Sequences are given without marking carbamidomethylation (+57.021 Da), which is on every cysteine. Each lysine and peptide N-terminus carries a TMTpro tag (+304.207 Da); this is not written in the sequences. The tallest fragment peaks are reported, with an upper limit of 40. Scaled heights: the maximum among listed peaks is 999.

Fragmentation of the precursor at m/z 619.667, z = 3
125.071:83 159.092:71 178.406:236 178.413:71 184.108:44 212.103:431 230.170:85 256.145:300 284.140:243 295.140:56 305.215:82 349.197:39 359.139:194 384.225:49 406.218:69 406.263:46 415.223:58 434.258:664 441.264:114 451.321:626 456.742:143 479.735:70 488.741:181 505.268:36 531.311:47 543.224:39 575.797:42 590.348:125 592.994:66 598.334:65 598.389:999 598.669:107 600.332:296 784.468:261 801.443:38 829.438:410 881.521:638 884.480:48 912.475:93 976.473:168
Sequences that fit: {"EPSPNM[Oxidation]PWFK": "99%"}
Mods: oxidation on M6 | Calculated monoisotopic mass: 1855.9788 Da | Intensity explained: 83% | Backbone bonds with an ion: 7 of 9 | Peptide ends: one end was not made by the enzyme | Order taken from the database: S3-N5
Fragment matches: 159.092 imm. W, 184.108 int PN-CO, 212.103 int PN, 256.145 int PW-CO, 284.140 int PW, 305.215 tag ion, 359.139 int PNM[Oxidation], 384.225 y3-NH3++, 406.263 a1, 434.258 b1, 441.264 y4++, 451.321 y1, 531.311 b2, 543.224 int PSPNM[Oxidation], 590.348 a3, 598.334 p-CH4SO+++, 598.389 y2, 598.669 p-CH4SO+++ isotope, 600.332 b3-H2O, 784.468 y3, 801.443 a5, 829.438 b5, 881.521 y4, 912.475 b6-CH4SO, 976.473 b6

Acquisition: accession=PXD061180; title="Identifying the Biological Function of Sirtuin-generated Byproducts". Organism(s): Homo sapiens. The digestion used trypsin. These are HCD spectra acquired on Orbitrap Fusion Lumos.